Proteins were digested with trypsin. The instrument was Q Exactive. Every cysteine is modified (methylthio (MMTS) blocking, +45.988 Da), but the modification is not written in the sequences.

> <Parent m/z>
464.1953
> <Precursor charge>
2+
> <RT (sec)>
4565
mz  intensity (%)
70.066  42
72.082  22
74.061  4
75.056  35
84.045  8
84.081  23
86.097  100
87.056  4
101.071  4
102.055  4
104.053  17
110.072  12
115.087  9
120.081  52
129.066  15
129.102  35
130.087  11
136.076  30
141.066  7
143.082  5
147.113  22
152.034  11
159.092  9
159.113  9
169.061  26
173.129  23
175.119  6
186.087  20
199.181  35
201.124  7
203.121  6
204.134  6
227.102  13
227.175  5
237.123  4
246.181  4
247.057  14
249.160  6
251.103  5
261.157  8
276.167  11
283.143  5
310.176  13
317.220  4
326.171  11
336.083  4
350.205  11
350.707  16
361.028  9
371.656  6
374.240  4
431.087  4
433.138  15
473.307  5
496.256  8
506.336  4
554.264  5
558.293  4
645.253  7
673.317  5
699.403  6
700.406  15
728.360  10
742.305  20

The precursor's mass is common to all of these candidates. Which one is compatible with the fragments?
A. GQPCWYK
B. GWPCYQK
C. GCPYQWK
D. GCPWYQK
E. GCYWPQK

Answer A: GQPCWYK.

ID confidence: secure
Fragment assignments:
y1	147.11
y2	310.18
y3	496.26
y4	645.25
y5	742.31
y5++	371.66
b2	186.09
b3	283.14
y1-H2O	129.10
y1-NH3	130.09
b2-NH3	169.06
internal-PCW	433.14
imm P	70.07
imm Q-NH3	84.05
imm K-NH3	84.08
imm Q	101.07
imm Y	136.08
imm W	159.09